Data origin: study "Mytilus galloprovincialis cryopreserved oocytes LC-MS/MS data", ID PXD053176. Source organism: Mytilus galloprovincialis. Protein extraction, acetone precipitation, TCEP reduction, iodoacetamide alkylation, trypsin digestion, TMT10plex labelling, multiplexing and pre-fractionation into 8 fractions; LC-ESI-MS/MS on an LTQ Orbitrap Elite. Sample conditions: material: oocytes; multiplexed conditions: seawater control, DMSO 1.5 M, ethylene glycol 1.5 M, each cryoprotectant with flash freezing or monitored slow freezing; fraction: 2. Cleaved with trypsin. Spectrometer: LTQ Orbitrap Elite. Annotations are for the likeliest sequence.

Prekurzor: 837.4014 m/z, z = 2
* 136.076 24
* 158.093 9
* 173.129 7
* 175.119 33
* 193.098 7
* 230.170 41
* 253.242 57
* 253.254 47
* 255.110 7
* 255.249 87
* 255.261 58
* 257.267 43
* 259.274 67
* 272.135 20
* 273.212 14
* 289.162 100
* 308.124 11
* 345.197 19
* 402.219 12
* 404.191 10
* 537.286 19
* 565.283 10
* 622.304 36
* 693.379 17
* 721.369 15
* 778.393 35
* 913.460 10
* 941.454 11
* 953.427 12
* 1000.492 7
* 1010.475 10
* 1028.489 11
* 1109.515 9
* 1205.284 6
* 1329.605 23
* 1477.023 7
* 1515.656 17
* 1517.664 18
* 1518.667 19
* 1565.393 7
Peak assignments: 175.119 = y1 +R, 289.162 = y2 +N, 404.191 = y3 +D, 953.427 = y8, 1109.515 = y10 +GV, 1329.605 = y12 +GY, 345.197 = b1 +(+229.16)-D, 402.219 = b2 +G, 565.283 = b3 +Y, 622.304 = b4 +G, 721.369 = b5 +V, 778.393 = b6 +G, 941.454 = b7 +Y, 1028.489 = b8 +S, 158.093 = y1-NH3, 272.135 = y2-NH3, 1010.475 = b8-H2O, 537.286 = a3, 693.379 = a5, 913.460 = a7, 1000.492 = a8, 308.124 = int GYS, 136.076 = imm Y, 230.170 = intact tag
Plausible peptides:
#1 (+229.16)-DGYGVGYSIEDNR, probability 0.99
Chemical formula: C69[13C]4H109N18[15N]O26
Monoisotopic mass: 1672.7896 Da
Precursor mass error: -0.8 ppm
Bond coverage: 11 of 12
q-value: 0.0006
Taxon: Mytilus galloprovincialis